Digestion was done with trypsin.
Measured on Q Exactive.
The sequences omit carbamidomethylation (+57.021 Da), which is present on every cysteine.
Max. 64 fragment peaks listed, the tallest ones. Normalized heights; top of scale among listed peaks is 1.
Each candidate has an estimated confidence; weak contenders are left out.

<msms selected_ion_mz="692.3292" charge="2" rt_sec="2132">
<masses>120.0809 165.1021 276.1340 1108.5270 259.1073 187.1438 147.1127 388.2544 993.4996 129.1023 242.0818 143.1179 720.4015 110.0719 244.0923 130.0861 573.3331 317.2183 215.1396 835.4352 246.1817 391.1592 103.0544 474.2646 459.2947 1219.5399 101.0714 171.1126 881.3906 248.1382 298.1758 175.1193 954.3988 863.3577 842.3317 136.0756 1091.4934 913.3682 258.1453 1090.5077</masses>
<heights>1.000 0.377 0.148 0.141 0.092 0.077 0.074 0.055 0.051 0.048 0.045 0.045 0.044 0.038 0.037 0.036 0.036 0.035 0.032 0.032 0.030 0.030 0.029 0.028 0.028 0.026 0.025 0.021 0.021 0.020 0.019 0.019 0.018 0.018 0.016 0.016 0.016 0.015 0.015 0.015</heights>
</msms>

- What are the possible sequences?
  * FQDGTDFNAAAVK, probability 0.99

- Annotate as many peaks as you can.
  101.0714 → Q immonium
120.0809 → F immonium
129.1023 → y_1-H2O
130.0861 → y_1-NH3
143.1179 → internal-AV-CO
147.1127 → y_1
171.1126 → internal-AV
244.0923 → internal-QD
246.1817 → y_2
248.1382 → a_2
259.1073 → b_2-NH3
276.1340 → b_2
317.2183 → y_3
388.2544 → y_4
391.1592 → b_3
459.2947 → y_5
573.3331 → y_6
720.4015 → y_7
835.4352 → y_8
993.4996 → y_10
1090.5077 → y_11-H2O
1091.4934 → y_11-NH3
1108.5270 → y_11
1219.5399 → b_12-H2O

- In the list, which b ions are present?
  b2 and b3.